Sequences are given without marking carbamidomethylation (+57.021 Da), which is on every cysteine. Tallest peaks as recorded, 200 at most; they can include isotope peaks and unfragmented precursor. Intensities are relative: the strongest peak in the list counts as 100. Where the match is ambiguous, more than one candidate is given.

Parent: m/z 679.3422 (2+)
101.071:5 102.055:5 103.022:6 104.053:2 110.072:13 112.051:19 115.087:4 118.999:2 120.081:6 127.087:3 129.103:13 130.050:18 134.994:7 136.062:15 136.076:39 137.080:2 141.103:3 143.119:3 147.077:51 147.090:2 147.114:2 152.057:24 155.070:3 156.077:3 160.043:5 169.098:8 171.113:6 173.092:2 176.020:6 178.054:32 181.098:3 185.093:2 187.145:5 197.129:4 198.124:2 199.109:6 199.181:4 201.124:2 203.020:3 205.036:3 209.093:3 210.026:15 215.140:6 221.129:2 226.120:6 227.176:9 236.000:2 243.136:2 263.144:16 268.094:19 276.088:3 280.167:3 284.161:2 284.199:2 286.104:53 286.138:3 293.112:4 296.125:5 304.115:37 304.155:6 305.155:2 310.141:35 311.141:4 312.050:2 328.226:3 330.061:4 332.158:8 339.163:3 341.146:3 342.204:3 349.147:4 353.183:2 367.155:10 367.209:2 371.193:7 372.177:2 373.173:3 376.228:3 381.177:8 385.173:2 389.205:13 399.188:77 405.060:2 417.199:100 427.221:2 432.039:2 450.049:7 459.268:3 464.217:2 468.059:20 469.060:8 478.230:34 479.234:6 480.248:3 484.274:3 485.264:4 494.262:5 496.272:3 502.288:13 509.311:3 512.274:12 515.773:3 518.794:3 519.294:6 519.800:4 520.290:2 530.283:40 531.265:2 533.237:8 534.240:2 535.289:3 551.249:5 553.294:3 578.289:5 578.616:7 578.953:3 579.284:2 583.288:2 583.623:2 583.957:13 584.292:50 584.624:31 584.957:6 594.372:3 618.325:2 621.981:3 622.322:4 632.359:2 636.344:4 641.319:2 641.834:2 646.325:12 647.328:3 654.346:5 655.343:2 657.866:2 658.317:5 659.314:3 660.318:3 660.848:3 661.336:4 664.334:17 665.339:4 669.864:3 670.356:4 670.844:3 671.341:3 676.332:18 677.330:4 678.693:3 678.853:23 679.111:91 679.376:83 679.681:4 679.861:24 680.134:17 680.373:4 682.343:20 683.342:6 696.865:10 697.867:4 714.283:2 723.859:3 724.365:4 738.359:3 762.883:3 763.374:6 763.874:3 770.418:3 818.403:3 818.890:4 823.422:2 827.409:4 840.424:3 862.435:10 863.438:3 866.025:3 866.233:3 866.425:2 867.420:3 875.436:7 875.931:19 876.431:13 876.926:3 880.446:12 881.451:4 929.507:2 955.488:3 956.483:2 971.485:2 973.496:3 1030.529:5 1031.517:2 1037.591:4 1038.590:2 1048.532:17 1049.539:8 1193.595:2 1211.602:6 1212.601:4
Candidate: EPSAPSIPTPAYQ
Assignment confidence: 0.85
Alternatives: something else [0.15]
PTMs: none | Calculated mass: 1356.6561 Da | Share of listed intensity explained: 22% | Cleavages seen: 7 of 12 | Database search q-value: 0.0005 | Residues whose order the peaks leave open: E1-A4, P5-I7
Assignments: 101.071 [imm Q], 102.055 [a1], 130.050 [y1-NH3], 136.076 [imm Y], 137.080 [imm Y 13C], 147.077 [y1], 199.109 [a2], 209.093 [b2-H2O], 286.138 [a3], 293.112 [y2-NH3], 296.125 [b3-H2O], 310.141 [y2], 311.141 [y2 13C], 353.183 [PSAP internal], 381.177 [y3], 385.173 [b4], 464.217 [b5-H2O], 478.230 [y4], 479.234 [y4 13C], 551.249 [b6-H2O], 579.284 [y5], 654.346 [a7], 658.317 [y6-H2O], 664.334 [b7-H2O], 665.339 [b7-H2O 13C], 676.332 [y6], 677.330 [y6 13C], 682.343 [b7], 683.342 [b7 13C], 862.435 [b9-H2O], 863.438 [b9-H2O 13C], 880.446 [b9], 881.451 [b9 13C], 955.488 [y9-H2O], 956.483 [y9-H2O 13C], 973.496 [y9], 1030.529 [b11-H2O], 1048.532 [b11], 1049.539 [b11 13C], 1193.595 [b12-H2O], 1211.602 [b12], 1212.601 [b12 13C]

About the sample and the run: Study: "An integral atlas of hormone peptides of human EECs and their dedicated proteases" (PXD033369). Species: Homo sapiens. The sample: genotype: PCSK2 knockout. Protease used: trypsin. Run on Orbitrap Exploris 480.